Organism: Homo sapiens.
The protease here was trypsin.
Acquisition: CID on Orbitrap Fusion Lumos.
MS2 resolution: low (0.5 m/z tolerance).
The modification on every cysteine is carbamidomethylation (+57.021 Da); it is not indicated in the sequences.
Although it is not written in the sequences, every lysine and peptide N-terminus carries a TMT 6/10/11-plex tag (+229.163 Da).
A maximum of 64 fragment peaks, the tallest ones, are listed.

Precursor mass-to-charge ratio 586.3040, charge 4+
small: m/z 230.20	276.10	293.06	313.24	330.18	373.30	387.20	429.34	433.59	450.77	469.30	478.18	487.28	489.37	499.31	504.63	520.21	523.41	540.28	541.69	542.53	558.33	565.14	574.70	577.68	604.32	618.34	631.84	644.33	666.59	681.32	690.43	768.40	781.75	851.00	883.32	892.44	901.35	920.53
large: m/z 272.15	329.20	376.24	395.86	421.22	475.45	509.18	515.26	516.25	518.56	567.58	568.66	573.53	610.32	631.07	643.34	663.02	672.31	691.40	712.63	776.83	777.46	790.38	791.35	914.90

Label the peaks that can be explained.
272.15 (y_2 +PR), 329.20 (y_3 +G), 515.26 (y_4 +W), 643.34 (y_5 +Q), 790.38 (y_6 +F), 395.86 (y_6++), 541.69 (y_8++ +YE), 499.31 (b_2 +RI), 573.53 (b_8++), 631.07 (b_9++ +D), 421.22 (b_9+++), 712.63 (b_10++ +Y), 776.83 (b_11++ +E), 518.56 (b_11+++), 567.58 (b_12+++ +F), 914.90 (b_13++ +Q), 610.32 (b_13+++), 672.31 (b_14+++ +W), 691.40 (b_15+++ +G), 901.35 (y_7-H2O), 475.45 (b_6++ or b_10+++), 516.25 (y_4 isotope), 644.33 (y_5 isotope)

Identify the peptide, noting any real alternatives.
- RIPHTDPVDYEFQWGPR, very high, 99%

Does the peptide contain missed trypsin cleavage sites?
Missed cleavages: 1; C-terminal to R1.